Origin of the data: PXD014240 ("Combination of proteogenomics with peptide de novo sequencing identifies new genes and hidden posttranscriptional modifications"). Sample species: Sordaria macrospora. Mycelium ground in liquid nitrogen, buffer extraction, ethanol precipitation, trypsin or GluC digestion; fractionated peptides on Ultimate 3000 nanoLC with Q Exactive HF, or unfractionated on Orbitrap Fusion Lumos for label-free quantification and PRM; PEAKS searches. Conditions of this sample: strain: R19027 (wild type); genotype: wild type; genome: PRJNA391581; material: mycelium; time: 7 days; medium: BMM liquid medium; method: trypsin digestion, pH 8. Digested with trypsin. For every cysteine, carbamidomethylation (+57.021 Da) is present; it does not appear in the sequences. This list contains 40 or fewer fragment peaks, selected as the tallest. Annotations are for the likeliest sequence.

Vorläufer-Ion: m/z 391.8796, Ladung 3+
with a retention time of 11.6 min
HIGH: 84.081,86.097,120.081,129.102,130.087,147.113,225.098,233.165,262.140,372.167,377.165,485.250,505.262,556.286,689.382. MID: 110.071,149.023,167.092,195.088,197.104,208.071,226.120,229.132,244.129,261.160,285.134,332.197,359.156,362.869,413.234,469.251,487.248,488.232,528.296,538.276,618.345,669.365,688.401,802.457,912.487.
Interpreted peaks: {"147.113": "y(1) +K", "262.140": "y(2) +D", "377.165": "y(3) +D", "505.262": "y(4) +K", "618.345": "y(5) +I", "689.382": "y(6) +A", "362.869": "y(9)+++ +HFL", "225.098": "b(2) +SH", "372.167": "b(3) +F", "485.250": "b(4) +L", "556.286": "b(5) +A", "669.365": "b(6) +I", "912.487": "b(8) +KD", "129.102": "y(1)-H2O", "130.087": "y(1)-NH3", "244.129": "y(2)-H2O", "359.156": "y(3)-H2O", "487.248": "y(4)-H2O", "488.232": "y(4)-NH3", "538.276": "b(5)-H2O", "197.104": "a(2)", "528.296": "a(5)", "233.165": "internal FL-CO", "261.160": "internal FL", "285.134": "internal HF", "332.197": "internal FLA", "84.081": "immonium K-NH3", "86.097": "immonium L/I", "110.071": "immonium H", "120.081": "immonium F"}
Potential peptides:
1) SHFLAIKDDK, probability 0.99
Mods: none; Error: -1.7 ppm; Backbone bonds with an ion: 9 of 9; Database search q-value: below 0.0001; Measured neutral mass: 1172.617 Da; Residues the ladder does not order: none